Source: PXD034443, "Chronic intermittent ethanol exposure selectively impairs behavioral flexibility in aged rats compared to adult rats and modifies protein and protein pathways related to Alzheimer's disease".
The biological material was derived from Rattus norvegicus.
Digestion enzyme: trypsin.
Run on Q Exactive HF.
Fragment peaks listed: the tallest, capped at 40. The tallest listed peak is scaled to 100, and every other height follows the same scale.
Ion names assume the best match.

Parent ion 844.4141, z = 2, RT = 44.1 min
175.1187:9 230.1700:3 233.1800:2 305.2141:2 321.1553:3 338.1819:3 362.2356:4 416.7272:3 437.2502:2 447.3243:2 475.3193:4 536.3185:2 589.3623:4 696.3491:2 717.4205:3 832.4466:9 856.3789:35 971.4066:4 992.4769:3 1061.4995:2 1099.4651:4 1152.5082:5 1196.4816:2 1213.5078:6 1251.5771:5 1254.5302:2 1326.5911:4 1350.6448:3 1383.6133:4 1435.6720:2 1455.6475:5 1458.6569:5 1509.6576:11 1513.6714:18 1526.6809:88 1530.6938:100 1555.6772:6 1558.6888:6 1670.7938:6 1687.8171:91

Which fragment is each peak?
- 175.1187: y1
- 305.2141: tag ion
- 321.1553: y2-NH3
- 338.1819: y2
- 362.2356: b1
- 437.2502: y3
- 447.3243: a2
- 475.3193: b2
- 536.3185: y4
- 589.3623: b3
- 696.3491: y5
- 717.4205: b4
- 832.4466: b5
- 856.3789: y6
- 971.4066: y7
- 992.4769: b6
- 1099.4651: y8
- 1152.5082: b7
- 1196.4816: y9-NH3
- 1213.5078: y9
- 1251.5771: b8
- 1326.5911: y10
- 1350.6448: b9
- 1687.8171: p

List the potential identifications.
(tmtpro)-GLNQDC(cam)C(cam)VVYR
Confidence: very strong, 99%

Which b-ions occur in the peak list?
b1, b2, b3, b4, b5, b6, b7, b8 and b9.

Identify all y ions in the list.
y1, y2, y3, y4, y5, y6, y7, y8, y9 and y10.